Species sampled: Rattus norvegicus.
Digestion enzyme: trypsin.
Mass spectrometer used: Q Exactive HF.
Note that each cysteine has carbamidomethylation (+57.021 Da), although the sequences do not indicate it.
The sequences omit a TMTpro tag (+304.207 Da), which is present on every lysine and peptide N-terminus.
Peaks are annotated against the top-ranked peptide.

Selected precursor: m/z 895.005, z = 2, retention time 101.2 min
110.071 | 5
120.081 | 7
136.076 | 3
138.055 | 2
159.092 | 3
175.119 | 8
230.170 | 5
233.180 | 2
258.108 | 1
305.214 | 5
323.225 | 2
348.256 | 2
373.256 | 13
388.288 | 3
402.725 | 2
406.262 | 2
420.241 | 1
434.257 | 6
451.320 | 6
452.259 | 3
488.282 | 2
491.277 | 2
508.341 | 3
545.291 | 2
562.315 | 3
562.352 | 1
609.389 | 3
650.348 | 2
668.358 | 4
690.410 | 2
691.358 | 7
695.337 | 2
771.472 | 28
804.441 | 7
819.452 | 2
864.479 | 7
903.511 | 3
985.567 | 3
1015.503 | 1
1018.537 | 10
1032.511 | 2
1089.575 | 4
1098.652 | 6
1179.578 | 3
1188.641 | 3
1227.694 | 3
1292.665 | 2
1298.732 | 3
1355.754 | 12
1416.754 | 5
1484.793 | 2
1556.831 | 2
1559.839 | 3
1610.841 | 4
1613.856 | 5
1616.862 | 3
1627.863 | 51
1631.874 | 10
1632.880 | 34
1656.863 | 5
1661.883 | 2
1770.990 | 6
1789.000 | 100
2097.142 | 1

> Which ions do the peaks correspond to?
1789.000	precursor+
771.472	y7+
373.256	y3+
1355.754	y13+
1018.537	b7+
175.119	y1+
804.441	b5+
691.358	b4+
434.257	b1+
1098.652	y10+
305.214	whole tag
1416.754	b11+
1089.575	b8+
903.511	b6+
985.567	y9+
1227.694	y11+
1188.641	b9+
562.315	b3+
1298.732	y12+
488.282	y4+
406.262	a1+
491.277	b2+
258.108	int(GAE)

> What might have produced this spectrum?
EGAELVDAVLDVVR
Confidence in the match: 99%
Also possible: none

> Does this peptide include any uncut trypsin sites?
No.

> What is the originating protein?
Tubulin beta chain (Tubb4a, A6KQR9), residues 108 to 121.

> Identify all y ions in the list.
y1, y3, y4, y7, y9, y10, y11, y12 and y13.